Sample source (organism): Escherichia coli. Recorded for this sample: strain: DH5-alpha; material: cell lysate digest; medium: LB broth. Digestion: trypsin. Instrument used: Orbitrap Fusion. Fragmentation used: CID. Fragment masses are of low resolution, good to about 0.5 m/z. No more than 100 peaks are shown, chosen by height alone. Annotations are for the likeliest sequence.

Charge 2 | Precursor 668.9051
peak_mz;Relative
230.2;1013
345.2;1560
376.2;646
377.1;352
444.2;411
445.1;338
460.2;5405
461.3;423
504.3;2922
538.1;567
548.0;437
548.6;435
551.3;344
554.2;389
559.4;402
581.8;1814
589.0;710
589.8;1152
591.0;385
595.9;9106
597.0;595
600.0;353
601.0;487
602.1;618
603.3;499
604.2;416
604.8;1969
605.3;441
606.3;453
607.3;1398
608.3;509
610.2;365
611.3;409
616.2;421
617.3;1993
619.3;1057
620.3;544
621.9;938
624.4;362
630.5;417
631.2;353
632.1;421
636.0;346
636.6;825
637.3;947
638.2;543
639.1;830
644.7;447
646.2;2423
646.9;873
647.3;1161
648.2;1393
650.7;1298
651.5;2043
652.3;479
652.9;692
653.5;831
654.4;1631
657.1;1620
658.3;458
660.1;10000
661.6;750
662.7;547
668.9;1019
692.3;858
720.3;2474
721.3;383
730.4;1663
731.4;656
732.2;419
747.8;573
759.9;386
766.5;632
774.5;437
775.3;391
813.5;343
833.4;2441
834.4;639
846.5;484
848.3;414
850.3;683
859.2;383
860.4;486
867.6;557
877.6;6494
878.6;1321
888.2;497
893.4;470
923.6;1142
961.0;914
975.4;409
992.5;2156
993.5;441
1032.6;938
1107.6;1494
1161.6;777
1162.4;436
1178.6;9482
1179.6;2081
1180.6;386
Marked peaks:
y2 +K(+229.16)Q 504.3
y3 +I 617.3
y4 +L 730.4
y5 +F 877.6
y6 +D 992.5
b1 +(+229.16)-D 345.2
b2 +D 460.2
b3 +F 607.3
b4 +L 720.3
b5 +I 833.4
b6++ +K(+229.16) 595.9
precursor-H2O++ 660.1
b2 13C 461.3
b3 13C 608.3
b4 13C 721.3
y4 13C 731.4
b5 13C 834.4
y5 13C 878.6
y6 13C 993.5
Shortlist:
  (+229.16)-DDFLIK(+229.16)Q (confident)
Formula: C56[13C]8H103N11[15N]2O17
Calculated mass: 1335.7804 Da
Error: +11.4 ppm
Explained intensity: 43%
Bonds covered: 6 of 6
Species: Escherichia coli
Observed mass: 1335.796 Da